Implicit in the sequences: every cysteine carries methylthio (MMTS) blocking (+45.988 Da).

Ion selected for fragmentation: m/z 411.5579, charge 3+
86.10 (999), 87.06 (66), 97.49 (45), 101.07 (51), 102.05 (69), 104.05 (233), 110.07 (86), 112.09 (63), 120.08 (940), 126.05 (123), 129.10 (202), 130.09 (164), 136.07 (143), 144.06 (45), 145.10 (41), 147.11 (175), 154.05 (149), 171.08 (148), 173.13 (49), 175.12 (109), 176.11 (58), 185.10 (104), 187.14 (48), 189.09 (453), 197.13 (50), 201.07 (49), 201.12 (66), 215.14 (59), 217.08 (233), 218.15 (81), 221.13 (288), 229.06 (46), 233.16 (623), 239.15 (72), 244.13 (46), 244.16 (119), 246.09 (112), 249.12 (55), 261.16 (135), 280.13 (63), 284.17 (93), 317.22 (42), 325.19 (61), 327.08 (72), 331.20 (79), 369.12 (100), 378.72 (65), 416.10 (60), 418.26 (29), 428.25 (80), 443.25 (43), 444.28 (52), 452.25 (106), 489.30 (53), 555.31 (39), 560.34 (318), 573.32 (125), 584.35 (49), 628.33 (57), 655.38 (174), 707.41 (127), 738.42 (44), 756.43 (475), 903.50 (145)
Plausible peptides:
#1 SELFTARPPSK: 99%
PTMs: none
Precursor error: -3.4 ppm
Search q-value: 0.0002
Protein: Signal recognition particle receptor subunit beta (SRP102, P36057)
Position in protein: 156-166
Organism: Saccharomyces cerevisiae
Residues the ladder does not order: P9-S10
Peak identities: 86.10 imm. L/I | 120.08 imm. F | 233.16 int LF-CO | 756.43 y7 | 189.09 a2 | 221.13 int FT-CO | 217.08 b2 | 129.10 y1-H2O | 147.11 y1 | 655.38 y6 | 130.09 y1-NH3 | 903.50 y8 | 261.16 int LF | 573.32 y10++ | 452.25 y8++ | 428.25 y4 | 331.20 y3 | 102.05 imm. E | 378.72 y7++ | 112.09 imm. R-NH3 | 249.12 int FT | 584.35 y5 | 738.42 y7-H2O | 443.25 y8-H2O++

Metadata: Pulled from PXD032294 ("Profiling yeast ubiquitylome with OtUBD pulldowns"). The sample originates from Saccharomyces cerevisiae. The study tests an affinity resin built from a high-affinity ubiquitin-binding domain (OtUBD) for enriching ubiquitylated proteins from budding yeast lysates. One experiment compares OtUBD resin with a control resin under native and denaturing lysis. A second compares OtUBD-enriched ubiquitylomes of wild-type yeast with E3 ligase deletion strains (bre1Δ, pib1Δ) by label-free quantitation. Recorded for this sample: material: whole cell lysate, affinity pulldown eluate; medium: YPD; time: mid-exponential phase. Proteins were cut into peptides with trypsin. Instrument: Q Exactive.